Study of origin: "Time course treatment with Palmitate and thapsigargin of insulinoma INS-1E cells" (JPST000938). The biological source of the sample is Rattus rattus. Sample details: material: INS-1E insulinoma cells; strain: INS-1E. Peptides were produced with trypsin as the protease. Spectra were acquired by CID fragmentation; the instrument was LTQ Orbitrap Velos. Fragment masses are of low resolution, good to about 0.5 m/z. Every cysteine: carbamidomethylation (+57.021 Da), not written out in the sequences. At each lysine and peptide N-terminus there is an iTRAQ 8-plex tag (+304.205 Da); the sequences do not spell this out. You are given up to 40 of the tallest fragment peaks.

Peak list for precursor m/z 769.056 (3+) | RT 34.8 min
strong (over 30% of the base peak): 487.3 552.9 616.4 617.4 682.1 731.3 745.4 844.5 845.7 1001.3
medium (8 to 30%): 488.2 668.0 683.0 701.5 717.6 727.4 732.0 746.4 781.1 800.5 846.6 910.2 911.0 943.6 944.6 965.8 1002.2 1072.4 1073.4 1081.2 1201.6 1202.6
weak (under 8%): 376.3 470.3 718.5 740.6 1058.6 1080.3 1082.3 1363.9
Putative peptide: ASRVPSSDEEVVEEPQSR
Estimated confidence: 99%
Mods: only the fixed ones
Formula: C88[13C]7H157N28[15N]O37
Calculated monoisotopic mass: 2304.1500 Da
Matched intensity: 65%
Backbone bonds with an ion: 8 of 17
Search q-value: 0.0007
From protein: Tankyrase 1 binding protein 1 (Tnks1bp1, D3ZF26)
Observed mass: 2304.146 Da
Order not shown by the fragments: S2-V4, P5-D8, P15-R18
Fragment matches: b(1) at 376.3; y(4)-NH3 at 470.3; y(4) at 487.3; y(4) M+1 at 488.2; b(8)^2+ at 552.9; y(5) at 616.4; b(10)^2+ at 682.1; b(4)-NH3 at 701.5; b(4) at 718.5; y(6)-H2O at 727.4; b(11)^2+ at 731.3; y(6) at 745.4; y(6) M+1 at 746.4; b(12)^2+ at 781.1; y(7) at 844.5; b(14)^2+ at 910.2; y(8) at 943.6; y(8) M+1 at 944.6; y(17)^2+ at 965.8; y(10) at 1201.6; y(10) M+1 at 1202.6